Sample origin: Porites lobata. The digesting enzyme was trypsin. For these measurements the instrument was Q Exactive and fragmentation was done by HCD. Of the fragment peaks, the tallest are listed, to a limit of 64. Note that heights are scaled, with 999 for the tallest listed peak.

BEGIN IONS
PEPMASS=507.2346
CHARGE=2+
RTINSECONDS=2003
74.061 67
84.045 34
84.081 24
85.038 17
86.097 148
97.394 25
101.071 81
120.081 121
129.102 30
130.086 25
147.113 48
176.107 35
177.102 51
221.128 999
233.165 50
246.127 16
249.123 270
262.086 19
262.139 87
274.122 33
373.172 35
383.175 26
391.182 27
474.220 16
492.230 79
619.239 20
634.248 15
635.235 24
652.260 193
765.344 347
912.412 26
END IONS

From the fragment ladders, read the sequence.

From precursor m/z 507.2346 and charge 2+, the neutral mass comes to 1012.455 Da.

Starting from water plus a proton (19.018), the y series reads from the C-terminus:
y1 147.113: +128.095 = K
y2 262.139: +115.026 = D
y3 391.182: +129.043 = E
y4 492.230: +101.048 = T
y5 652.260: +160.030 = C(+57.02)
y6 765.344: +113.084 = L/I
y7 912.412: +147.068 = F
Step from the final y ion to the whole peptide (MH+): 101.05 = T

Sequence matched: TFIC[Carbamidomethyl]TEDK (theoretical mass 1012.454 Da). Caveat: nothing in these steps tells L from I.

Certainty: 0.99
Peak assignments: {"147.113": "y(1)", "262.139": "y(2)", "391.182": "y(3)", "492.230": "y(4)", "652.260": "y(5)", "765.344": "y(6)", "383.175": "y(6)++", "912.412": "y(7)", "249.123": "b(2)", "129.102": "y(1)-H2O", "130.086": "y(1)-NH3", "373.172": "y(3)-H2O", "474.220": "y(4)-H2O", "634.248": "y(5)-H2O", "635.235": "y(5)-NH3", "74.061": "a(1)", "221.128": "a(2)", "246.127": "internal-IC[Carbamidomethyl]-CO", "262.086": "internal-C[Carbamidomethyl]T", "274.122": "internal-IC[Carbamidomethyl]", "84.045": "Imm-E-H2O", "84.081": "Imm-K-NH3", "86.097": "Imm-L/I", "120.081": "Imm-F"}